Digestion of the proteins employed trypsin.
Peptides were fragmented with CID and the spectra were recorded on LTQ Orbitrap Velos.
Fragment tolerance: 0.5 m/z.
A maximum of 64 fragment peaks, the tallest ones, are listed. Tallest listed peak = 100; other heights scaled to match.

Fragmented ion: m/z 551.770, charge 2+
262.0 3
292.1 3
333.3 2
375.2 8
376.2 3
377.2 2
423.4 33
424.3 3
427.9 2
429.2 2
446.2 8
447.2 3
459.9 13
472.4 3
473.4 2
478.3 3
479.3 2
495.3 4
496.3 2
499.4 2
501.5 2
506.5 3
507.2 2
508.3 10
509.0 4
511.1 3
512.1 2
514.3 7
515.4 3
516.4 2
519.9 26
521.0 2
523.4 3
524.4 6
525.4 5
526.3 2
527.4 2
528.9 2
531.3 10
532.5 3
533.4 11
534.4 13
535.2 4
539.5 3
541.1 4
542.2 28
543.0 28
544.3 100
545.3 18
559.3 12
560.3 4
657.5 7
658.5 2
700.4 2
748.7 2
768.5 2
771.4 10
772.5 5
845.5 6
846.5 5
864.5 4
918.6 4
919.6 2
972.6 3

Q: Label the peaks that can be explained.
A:
y4	376.2
y6 +PA	544.3
y7 +I	657.5
y8 +N	771.4
y9 +M(ox)	918.6
y9^2	459.9
y10^2 +P	508.3
b4	446.2
b5 +I	559.3
b5-17	542.2
a5	531.3
precursor-18^2	543.0
y6 13C	545.3
b5 13C	560.3
y7 13C	658.5
y8 13C	772.5
y9 13C	919.6

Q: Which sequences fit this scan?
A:
1. SPM(ox)NIPAGGSR (confidence 99%)